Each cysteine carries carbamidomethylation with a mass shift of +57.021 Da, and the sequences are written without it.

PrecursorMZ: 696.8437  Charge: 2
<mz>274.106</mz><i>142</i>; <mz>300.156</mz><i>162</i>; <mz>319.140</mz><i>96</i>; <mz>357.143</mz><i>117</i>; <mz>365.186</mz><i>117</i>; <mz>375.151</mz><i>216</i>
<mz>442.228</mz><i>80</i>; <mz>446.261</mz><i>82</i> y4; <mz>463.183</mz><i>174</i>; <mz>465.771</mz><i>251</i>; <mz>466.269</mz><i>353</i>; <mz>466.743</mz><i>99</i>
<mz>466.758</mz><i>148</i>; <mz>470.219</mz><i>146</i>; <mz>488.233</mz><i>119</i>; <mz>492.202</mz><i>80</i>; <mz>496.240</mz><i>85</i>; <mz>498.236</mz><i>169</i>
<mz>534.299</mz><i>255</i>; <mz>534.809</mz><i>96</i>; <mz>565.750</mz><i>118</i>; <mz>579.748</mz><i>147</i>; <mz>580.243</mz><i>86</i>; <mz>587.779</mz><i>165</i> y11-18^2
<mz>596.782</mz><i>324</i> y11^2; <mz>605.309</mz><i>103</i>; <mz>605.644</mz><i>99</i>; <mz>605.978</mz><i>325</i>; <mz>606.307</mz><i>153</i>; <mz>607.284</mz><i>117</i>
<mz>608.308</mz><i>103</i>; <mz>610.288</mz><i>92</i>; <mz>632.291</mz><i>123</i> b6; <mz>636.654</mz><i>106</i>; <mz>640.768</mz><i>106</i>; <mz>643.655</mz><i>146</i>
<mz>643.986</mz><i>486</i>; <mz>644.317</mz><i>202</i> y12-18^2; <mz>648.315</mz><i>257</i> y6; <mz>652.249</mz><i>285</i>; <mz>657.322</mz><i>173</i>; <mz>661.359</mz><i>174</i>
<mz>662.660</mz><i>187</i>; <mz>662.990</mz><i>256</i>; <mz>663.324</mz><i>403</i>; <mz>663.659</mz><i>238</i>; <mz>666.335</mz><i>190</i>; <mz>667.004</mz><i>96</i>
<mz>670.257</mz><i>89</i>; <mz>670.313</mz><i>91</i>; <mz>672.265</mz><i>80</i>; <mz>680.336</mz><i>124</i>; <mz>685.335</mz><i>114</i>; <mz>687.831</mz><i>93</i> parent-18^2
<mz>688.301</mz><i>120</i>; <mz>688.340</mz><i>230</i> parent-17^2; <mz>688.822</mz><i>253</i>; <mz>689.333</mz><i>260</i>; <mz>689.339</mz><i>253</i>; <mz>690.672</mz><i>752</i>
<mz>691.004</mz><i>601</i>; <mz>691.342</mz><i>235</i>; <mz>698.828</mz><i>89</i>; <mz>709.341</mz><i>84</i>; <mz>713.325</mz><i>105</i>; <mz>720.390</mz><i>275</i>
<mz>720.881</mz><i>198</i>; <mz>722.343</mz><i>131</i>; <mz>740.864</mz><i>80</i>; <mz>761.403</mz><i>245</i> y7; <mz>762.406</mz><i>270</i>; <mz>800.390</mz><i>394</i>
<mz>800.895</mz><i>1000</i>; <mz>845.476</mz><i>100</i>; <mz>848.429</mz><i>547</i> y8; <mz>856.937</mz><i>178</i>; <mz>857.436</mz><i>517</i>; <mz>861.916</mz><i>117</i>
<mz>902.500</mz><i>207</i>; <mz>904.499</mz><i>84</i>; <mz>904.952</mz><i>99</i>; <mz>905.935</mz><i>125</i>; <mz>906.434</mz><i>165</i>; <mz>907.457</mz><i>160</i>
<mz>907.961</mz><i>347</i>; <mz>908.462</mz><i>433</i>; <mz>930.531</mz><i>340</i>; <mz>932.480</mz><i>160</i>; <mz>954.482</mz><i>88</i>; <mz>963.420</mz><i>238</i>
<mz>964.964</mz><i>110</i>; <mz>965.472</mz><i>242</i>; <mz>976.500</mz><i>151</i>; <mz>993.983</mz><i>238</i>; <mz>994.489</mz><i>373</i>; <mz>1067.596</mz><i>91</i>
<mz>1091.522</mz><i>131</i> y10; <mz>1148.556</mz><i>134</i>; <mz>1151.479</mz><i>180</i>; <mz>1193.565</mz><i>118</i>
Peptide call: SITNESLSDLDAK
Confidence: 0.90
Runners-up: nothing close
Modifications: none
Chemical formula: C57H97N15O25
Calculated monoisotopic mass: 1391.6780 Da
Mass error: -3.7 ppm
Backbone bonds with an ion: 6 of 12
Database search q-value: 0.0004
Measured neutral mass: 1391.673 Da
Probable co-eluting peptide: LEGMSYSQFM(ox)GK, 2+, precursor 697.31. Ions: 300.156 is b3; 498.236 is y4; 713.325 is y6; 963.420 is y8; 1151.479 is y10

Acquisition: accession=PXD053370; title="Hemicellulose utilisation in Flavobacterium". organism=Flavobacterium sp. F52. Conditions of this sample: material: whole cells; medium: minimal A medium with glucose. The protease here was trypsin. Run on Orbitrap Fusion.